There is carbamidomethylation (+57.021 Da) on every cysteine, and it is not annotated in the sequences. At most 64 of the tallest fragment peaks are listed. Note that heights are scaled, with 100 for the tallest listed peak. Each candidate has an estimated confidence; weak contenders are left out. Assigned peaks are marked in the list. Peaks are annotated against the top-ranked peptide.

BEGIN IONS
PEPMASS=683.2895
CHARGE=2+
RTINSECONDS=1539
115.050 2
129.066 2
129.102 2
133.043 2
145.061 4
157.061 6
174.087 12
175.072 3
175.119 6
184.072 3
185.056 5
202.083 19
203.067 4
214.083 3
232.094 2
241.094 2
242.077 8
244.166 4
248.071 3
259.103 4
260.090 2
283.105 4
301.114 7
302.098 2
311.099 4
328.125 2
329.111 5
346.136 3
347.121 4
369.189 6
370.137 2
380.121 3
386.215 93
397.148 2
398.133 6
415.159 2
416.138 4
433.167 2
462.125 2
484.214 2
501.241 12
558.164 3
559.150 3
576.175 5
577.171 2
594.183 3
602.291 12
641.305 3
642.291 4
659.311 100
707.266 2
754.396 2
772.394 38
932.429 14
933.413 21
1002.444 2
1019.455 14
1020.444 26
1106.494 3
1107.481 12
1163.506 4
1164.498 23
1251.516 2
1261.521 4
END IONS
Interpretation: not identified

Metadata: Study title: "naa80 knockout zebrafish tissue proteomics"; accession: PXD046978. The origin of the sample is Danio rerio. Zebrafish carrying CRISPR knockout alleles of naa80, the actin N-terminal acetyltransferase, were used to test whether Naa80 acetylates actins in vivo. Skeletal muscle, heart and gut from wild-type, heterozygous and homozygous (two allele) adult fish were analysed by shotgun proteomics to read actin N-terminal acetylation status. Sample details: material: gut; genotype: wild type. Peptides were produced with trypsin as the protease. Setup: Orbitrap Exploris 480, HCD.